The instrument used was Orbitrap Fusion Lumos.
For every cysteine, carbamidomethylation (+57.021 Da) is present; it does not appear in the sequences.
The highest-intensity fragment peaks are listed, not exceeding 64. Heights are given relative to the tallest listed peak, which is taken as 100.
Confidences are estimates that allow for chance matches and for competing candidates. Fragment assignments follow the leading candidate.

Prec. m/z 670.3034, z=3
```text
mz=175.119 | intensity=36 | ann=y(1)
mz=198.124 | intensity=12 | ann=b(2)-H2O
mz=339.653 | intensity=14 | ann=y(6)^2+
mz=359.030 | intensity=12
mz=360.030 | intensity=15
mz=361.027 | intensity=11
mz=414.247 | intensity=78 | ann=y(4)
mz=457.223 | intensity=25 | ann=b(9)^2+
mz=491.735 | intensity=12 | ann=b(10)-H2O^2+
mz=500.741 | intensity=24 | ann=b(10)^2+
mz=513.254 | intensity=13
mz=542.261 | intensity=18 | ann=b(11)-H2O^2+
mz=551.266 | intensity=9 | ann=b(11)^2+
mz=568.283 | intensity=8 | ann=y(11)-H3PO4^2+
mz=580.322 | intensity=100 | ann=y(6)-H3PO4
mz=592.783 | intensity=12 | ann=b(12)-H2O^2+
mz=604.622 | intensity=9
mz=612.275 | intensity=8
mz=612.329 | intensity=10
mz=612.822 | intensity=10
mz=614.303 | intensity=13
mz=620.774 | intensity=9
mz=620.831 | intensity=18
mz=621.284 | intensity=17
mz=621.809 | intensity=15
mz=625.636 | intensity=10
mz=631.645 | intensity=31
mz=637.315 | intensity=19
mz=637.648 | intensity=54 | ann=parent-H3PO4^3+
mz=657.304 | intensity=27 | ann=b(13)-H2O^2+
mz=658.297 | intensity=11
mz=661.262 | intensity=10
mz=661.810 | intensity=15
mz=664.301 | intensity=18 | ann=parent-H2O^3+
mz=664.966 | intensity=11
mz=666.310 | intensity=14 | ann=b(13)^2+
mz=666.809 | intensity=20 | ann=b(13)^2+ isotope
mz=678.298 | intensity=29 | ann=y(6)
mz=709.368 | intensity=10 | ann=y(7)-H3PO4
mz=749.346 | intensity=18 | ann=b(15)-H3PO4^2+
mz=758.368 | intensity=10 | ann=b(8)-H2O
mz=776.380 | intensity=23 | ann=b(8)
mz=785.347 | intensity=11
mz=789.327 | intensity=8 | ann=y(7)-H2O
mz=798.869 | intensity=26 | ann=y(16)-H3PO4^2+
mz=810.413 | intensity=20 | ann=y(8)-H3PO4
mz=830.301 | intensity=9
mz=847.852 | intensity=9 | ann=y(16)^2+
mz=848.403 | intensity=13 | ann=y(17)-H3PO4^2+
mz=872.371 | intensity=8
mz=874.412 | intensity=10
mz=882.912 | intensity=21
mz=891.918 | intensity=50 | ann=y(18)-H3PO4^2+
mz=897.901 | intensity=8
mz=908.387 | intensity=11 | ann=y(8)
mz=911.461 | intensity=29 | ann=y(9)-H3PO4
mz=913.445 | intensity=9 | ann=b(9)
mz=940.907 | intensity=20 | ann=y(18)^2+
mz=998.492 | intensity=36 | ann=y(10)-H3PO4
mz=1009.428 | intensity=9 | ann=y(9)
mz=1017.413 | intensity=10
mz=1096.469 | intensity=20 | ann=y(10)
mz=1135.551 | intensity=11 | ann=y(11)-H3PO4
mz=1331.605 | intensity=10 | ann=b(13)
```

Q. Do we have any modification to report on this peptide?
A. Modified: yes (phosphorylation on S15).

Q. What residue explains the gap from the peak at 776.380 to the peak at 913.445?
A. The gap is 137.065, which matches histidine (H), residue mass 137.059.

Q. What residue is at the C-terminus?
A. That is arginine (R).

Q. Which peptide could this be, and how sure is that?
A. KSVSSASEHSTTEPS(+79.97)PAAR 99%

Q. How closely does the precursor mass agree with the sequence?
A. theoretical_mz=670.3039; error=-0.7 ppm.

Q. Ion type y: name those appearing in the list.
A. y1, y4, y6, y8, y9, y10, y16 and y18.

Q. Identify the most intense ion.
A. Ion y(6)-H3PO4 is the peak at m/z 580.322: the last 6 residues (PSPAAR), charge 1+ after loss of phosphoric acid.

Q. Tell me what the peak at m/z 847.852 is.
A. You are looking at y(16)^2+ at m/z 847.852, which corresponds to the last 16 residues (SSASEHSTTEPSPAAR), charge 2+.